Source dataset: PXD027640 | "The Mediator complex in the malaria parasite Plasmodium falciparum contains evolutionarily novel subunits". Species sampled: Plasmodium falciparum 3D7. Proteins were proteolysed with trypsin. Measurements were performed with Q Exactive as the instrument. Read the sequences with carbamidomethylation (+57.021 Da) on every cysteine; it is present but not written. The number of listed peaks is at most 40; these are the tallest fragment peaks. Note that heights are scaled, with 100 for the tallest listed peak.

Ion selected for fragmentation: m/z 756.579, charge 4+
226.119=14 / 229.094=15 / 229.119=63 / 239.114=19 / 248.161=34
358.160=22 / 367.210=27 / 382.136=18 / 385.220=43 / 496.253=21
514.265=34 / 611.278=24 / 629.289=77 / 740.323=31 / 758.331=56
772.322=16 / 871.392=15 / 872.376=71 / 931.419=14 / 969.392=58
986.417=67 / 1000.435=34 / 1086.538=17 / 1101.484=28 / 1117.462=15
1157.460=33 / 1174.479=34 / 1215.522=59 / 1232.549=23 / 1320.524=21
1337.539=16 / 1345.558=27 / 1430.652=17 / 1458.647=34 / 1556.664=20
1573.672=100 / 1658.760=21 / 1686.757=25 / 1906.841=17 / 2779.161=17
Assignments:
| m/z | ion |
|---|---|
| 229.094 | int(NN) |
| 229.119 | b2 |
| 239.114 | int(HT) |
| 248.161 | y2 |
| 358.160 | b3 |
| 367.210 | y3-H2O |
| 382.136 | int(DEH) |
| 385.220 | y3 |
| 496.253 | y4-H2O |
| 514.265 | y4 |
| 611.278 | y5-H2O |
| 629.289 | y5 |
| 740.323 | b6-NH3 |
| 758.331 | y6 |
| 871.392 | b7 |
| 872.376 | y7 |
| 969.392 | y8-NH3 |
| 986.417 | y8 |
| 1000.435 | b8 |
| 1101.484 | b9 |
| 1117.462 | y9 |
| 1157.460 | y10-NH3 |
| 1174.479 | y10 |
| 1215.522 | b10 |
| 1320.524 | y11-NH3 |
| 1337.539 | y11 |
| 1430.652 | a12 |
| 1458.647 | b12 |
| 1573.672 | b13 |
| 1658.760 | a14 |
| 1686.757 | b14 |
| 1906.841 | b16 |
Proposed sequence: DIEENRNETNKDDIYGMNNEDEHTK (prob. 0.99)
Mods: none; Formula: C121H187N37O52S; Theoretical neutral mass: 3022.2847 Da; Organism: Plasmodium falciparum; Precursor neutral mass: 3022.287 Da